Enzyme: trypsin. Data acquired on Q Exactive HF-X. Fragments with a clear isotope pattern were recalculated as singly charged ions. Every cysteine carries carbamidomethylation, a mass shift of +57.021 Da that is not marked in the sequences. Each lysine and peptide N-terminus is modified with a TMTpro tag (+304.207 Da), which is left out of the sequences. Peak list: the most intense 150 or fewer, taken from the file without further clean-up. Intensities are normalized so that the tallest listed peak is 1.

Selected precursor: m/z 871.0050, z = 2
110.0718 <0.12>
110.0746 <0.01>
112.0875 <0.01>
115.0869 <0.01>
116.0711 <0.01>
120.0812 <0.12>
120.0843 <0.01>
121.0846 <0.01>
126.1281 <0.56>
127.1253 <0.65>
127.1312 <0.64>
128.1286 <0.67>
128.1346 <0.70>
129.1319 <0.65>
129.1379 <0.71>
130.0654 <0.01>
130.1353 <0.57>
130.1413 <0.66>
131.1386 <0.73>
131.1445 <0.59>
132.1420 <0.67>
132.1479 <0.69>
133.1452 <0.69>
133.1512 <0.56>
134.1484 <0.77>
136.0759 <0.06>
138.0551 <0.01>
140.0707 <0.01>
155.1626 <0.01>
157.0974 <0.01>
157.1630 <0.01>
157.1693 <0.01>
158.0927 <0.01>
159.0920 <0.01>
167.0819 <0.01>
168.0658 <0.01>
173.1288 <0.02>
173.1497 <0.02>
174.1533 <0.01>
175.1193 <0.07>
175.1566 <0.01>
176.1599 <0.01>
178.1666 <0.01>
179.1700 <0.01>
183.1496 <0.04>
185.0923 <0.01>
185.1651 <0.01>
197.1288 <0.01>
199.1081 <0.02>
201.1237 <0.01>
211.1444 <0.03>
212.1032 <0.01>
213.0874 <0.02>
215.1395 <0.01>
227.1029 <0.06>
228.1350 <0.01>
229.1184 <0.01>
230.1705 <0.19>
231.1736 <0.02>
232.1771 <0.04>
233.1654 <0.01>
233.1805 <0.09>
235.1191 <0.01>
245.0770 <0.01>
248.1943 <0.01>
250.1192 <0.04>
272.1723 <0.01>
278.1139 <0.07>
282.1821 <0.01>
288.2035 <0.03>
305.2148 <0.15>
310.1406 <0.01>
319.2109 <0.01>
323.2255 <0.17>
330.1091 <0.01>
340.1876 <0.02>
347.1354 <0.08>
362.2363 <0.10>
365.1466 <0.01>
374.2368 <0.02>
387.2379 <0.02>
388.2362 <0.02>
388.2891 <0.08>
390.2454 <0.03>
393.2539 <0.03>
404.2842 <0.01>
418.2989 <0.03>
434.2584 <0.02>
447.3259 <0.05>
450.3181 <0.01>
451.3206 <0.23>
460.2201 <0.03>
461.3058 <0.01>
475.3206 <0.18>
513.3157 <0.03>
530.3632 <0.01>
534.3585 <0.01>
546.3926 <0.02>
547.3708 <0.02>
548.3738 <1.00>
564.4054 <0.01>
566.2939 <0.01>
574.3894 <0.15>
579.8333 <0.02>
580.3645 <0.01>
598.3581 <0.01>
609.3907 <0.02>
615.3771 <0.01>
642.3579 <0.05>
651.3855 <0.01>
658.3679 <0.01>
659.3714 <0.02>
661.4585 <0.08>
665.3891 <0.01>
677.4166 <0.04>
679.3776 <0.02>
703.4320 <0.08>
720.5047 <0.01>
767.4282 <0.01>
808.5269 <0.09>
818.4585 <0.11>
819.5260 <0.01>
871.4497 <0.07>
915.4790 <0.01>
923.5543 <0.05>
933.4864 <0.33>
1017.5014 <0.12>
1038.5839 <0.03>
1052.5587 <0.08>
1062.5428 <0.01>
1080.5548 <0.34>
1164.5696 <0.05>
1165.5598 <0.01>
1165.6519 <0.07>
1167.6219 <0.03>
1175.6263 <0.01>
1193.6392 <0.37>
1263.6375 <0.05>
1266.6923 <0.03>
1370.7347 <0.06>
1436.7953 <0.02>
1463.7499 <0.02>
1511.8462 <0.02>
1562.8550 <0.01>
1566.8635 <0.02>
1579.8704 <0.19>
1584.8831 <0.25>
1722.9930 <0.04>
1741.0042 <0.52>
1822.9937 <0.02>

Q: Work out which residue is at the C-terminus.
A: That is lysine (K).

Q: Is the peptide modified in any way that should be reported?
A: No.

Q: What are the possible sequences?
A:
#1 GLVEDDFLPK (firm, 99%)

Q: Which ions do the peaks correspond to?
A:
m/z 451.32: y1
m/z 548.37: y2
m/z 661.46: y3
m/z 808.53: y4
m/z 923.55: y5
m/z 1038.58: y6
m/z 1167.62: y7
m/z 1266.69: y8
m/z 362.24: b1
m/z 475.32: b2
m/z 574.39: b3
m/z 703.43: b4
m/z 818.46: b5
m/z 933.49: b6
m/z 1080.55: b7
m/z 1193.64: b8
m/z 530.36: y2-H2O
m/z 915.48: b6-H2O
m/z 1062.54: b7-H2O
m/z 1175.63: b8-H2O
m/z 447.33: a2
m/z 546.39: a3
m/z 1052.56: a7
m/z 1165.65: a8
m/z 1741.00: precursor
m/z 183.15: int LP-CO
m/z 201.12: int VE-CO
m/z 211.14: int LP
m/z 229.12: int VE
m/z 245.08: int ED
m/z 120.08: imm F
m/z 305.21: intact tag
m/z 126.13: reporter ion
m/z 127.13: reporter ion
m/z 127.13: reporter ion
m/z 128.13: reporter ion
m/z 128.13: reporter ion
m/z 129.13: reporter ion
m/z 129.14: reporter ion
m/z 130.14: reporter ion
m/z 130.14: reporter ion
m/z 131.14: reporter ion
m/z 131.14: reporter ion
m/z 132.14: reporter ion
m/z 132.15: reporter ion
m/z 133.15: reporter ion
m/z 133.15: reporter ion
m/z 134.15: reporter ion
m/z 121.08: imm F iso1

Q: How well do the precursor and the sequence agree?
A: The calculated value is m/z 871.0050, and the resulting error is 0.0 ppm.

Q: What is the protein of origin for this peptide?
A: Myotubularin-related protein 5-like (LOC103064869, A0A9F5J8K4), residues 384 to 393.

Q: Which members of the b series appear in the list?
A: b1, b2, b3, b4, b5, b6, b7 and b8.

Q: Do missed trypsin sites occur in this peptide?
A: No missed sites.